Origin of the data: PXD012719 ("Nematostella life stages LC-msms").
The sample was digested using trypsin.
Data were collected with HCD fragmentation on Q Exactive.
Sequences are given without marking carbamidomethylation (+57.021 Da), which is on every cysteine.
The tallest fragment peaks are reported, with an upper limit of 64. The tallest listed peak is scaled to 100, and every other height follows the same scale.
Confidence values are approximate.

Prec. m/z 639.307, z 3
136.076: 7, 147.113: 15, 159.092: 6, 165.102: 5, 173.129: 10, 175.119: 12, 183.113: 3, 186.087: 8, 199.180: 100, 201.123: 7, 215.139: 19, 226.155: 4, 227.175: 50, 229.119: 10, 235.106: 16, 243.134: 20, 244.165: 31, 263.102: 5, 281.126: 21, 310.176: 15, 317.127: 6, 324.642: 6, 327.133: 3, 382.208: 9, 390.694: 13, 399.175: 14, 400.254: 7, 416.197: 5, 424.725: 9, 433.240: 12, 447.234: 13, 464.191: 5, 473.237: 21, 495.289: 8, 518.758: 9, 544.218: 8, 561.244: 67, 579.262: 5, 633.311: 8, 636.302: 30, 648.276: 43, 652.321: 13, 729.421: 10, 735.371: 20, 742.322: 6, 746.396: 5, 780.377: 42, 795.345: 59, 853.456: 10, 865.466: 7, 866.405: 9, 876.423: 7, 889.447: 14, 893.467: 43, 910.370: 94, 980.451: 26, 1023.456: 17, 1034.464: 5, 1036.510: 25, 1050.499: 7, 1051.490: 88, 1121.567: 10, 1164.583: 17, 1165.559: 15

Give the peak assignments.
y1 +R at 175.119, y3 +CE at 464.191, y4 +P at 561.244, y4++ at 281.126, y5 +S at 648.276, y5++ at 324.642, y6 +F at 795.345, y7 +D at 910.370, y8 +I at 1023.456, b3 +FNH at 399.175, b6 +PGV at 652.321, b7 +Q at 780.377, b7++ at 390.694, b8 +L at 893.467, b8++ at 447.234, b10 +ID at 1121.567, y4-NH3 at 544.218, a8 at 865.466, prec-H2O+++ at 633.311, ID-CO internal at 201.123, ID internal at 229.119, FS internal at 235.106, DF internal at 263.102, PGVQ internal at 382.208, PGVQL internal at 495.289

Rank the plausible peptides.
* FNHPGVQLIDFSPCER (0.99)
Likely co-fragmented peptide: ILANMVYYYK, 2+, precursor 639.33. Ions: y1 at 147.113, b2 at 227.175, y2 at 310.176, y3 at 473.237, y4 at 636.302, y5 at 735.371, y6 at 866.405, y7 at 980.451, y8 at 1051.490